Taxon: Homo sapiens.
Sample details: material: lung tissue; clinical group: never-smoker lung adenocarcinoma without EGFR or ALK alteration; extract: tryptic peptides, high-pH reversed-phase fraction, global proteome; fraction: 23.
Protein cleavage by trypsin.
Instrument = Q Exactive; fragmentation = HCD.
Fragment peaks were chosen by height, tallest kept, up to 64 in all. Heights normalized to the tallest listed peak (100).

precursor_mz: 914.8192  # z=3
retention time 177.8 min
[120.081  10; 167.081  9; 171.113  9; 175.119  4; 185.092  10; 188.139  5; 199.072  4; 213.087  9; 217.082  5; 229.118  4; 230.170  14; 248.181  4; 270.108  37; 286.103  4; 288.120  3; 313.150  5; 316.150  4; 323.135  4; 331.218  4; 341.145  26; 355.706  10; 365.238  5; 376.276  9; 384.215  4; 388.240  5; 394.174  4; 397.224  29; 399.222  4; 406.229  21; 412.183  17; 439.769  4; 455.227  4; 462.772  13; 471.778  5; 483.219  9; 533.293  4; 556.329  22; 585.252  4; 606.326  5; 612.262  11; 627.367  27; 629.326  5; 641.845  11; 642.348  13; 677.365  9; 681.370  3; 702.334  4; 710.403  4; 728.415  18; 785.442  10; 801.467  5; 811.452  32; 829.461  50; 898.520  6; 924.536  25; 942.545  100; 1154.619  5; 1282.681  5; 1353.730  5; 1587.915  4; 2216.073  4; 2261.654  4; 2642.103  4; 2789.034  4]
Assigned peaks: 942.545 = b8 | 829.461 = b7 | 270.108 = internal PDG | 811.452 = b7-18 | 627.367 = b5 | 341.145 = internal PDGA | 924.536 = b8-18 | 556.329 = b4 | 728.415 = b6 | 412.183 = internal PDGAA | 230.170 = tag ion | 185.092 = internal PD-28 | 213.087 = internal PD | 483.219 = internal PDGAAA | 171.113 = y2-18 | 1282.681 = b12 | 1353.730 = b13 | 801.467 = a7 | 217.082 = internal ES | 388.240 = b2 | 1154.619 = b10 | 710.403 = b6-18 | 316.150 = internal VES | 229.118 = internal VE | 399.222 = internal EVAV | 331.218 = b1 | 199.072 = internal ES-18 | 288.120 = internal AES
Sequence: [TMT6plex]-TGPAATTLPDGAAAESLVESSEVAVIG
Probability correct: 90%
Not ruled out: none found
Calculated monoisotopic mass: 2741.4174 Da
Mass error: +6.7 ppm
Bond coverage: 10 of 26
From protein: Protein disulfide-isomerase (P4HB, P07237)
Protein positions: 133-159
Taxon: Homo sapiens
Neutral mass: 2741.436 Da
Peptide ends: one end was not made by the enzyme